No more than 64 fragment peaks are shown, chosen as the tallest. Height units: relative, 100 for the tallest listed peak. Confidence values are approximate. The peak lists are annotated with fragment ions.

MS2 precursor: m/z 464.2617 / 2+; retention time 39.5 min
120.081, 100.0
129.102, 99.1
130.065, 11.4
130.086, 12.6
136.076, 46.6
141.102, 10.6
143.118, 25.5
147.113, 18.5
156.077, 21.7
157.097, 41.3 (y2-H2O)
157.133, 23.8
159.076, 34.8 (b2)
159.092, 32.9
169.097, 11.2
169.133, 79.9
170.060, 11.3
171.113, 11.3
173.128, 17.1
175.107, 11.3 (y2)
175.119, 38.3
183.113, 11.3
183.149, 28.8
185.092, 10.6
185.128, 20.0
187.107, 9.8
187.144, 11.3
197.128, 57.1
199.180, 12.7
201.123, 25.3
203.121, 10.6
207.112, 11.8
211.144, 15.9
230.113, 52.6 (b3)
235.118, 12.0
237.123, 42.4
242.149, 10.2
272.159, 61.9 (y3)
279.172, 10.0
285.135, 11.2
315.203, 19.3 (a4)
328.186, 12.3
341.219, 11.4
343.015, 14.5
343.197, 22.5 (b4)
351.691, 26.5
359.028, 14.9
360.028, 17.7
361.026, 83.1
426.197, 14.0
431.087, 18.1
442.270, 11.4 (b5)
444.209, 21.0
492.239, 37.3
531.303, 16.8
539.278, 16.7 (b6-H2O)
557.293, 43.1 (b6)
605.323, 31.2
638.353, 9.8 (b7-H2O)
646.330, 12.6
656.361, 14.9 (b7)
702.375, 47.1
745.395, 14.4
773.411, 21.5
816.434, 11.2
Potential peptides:
1) TGAIVDVPVG (prob. 0.99)
Modifications: none | Molecular formula: C41H70N10O14 | Precursor mass error: +1.7 ppm | Backbone bonds with an ion: 7 of 9 | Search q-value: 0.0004 | Species: Mus musculus | Neutral mass: 926.509 Da | Termini: one end was not made by the enzyme

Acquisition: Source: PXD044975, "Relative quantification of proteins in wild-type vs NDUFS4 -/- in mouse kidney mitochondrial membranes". Biological source: Mus musculus. Conditions of this sample: material: kidney mitochondrial membranes; genotype: wild type; health: healthy; time: age 4-5 weeks. Peptides were produced with trypsin as the protease. Fragmentation was carried out by HCD, with Q Exactive HF as the instrument.